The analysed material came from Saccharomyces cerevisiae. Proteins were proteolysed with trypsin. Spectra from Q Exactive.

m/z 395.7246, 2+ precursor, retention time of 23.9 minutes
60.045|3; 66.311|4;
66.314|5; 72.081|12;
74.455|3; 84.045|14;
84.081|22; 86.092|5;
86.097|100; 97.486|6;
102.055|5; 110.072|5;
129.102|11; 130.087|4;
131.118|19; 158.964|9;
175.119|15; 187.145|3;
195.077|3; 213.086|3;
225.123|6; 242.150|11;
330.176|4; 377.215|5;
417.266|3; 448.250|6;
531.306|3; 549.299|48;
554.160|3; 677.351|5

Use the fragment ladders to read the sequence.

The precursor at m/z 395.7246, charge 2+, has a neutral mass of 789.435 Da.

From the C-terminus, the y series, with water plus one proton (19.018) as its origin:
y1 175.119: +156.101 = R
y3 377.215: +202.096 = a gap that could be A + M, or T + T
y4 448.250: +71.035 = A
y5 549.299: +101.049 = T
y6 677.351: +128.052 = Q
MH+ - last y ion: 113.09 = L/I

Putting the steps together: LQTA{202.096}R. This is not a full sequence. Each L may be isoleucine.

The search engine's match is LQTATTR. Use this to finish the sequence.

TT weighs 202.095, for the gap of 202.096.
Whole peptide: calculated 789.434 Da, measured 789.435.

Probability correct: 0.99
Matched peaks: 84.045 imm(Q-NH3) | 86.097 imm(L/I) | 175.119 y1 | 225.123 b2-NH3 | 242.150 b2 | 330.176 y6-H2O++ | 377.215 y3 | 448.250 y4 | 549.299 y5 | 677.351 y6